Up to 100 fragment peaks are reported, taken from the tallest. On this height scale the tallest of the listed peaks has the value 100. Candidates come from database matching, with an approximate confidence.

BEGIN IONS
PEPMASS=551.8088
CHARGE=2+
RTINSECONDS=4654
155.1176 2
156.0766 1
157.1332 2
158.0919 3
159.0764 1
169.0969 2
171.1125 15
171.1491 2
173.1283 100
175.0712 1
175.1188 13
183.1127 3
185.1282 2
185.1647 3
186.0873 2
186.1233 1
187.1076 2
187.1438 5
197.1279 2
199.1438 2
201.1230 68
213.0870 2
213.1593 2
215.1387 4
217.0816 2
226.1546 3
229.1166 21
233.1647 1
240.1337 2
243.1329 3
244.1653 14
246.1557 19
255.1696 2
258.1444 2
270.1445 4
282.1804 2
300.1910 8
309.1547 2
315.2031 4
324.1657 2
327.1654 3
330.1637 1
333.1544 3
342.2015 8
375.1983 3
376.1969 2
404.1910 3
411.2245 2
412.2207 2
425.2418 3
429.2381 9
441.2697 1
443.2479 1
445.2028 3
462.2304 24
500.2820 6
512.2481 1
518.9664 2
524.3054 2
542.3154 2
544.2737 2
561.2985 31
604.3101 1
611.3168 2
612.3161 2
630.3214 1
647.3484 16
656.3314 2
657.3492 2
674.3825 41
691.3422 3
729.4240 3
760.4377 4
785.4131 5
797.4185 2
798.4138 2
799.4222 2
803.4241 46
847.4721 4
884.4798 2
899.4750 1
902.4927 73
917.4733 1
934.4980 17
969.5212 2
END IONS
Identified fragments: {"158.09": "y1-NH3", "169.10": "int. VS-H2O", "171.15": "int. VV-CO", "173.13": "a2", "175.12": "y1", "183.11": "b2-H2O", "185.16": "int. LV-CO", "187.11": "int. VS", "199.14": "int. VV", "201.12": "b2", "213.16": "int. LV", "215.14": "int. EL-CO", "217.08": "int. SE", "229.12": "int. VE", "243.13": "int. EL", "246.16": "y2", "282.18": "b3-H2O", "300.19": "b3", "342.20": "int. VEL", "375.20": "y3", "411.22": "b4-H2O", "429.24": "b4", "441.27": "int. VVEL", "445.20": "y4-NH3", "462.23": "y4", "524.31": "b5-H2O", "542.32": "b5", "544.27": "y5-NH3", "561.30": "y5", "657.35": "y6-NH3", "674.38": "y6", "785.41": "y7-H2O", "803.42": "y7", "884.48": "y8-H2O", "902.49": "y8"}
Putative peptide: TVVELVSEAR
Conf.: almost certain
Modified residues: none
Theoretical neutral mass: 1101.6030 Da
Error: +0.1 ppm
Matched intensity: 76%
Bond coverage: 8 of 9
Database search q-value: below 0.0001
Protein's organism: Ruegeria pomeroyi
Observed mass: 1101.603 Da

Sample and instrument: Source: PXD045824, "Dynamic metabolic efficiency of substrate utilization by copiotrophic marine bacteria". The study's record names Alteromonas macleodii and Ruegeria pomeroyi DSS-3. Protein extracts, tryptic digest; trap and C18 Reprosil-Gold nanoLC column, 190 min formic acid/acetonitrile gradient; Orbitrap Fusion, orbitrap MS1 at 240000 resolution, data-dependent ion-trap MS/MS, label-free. Experimental condition: strain: DSS-3; material: cells; medium: acetate. Digest: trypsin. Mass spectrometer used: Orbitrap Fusion.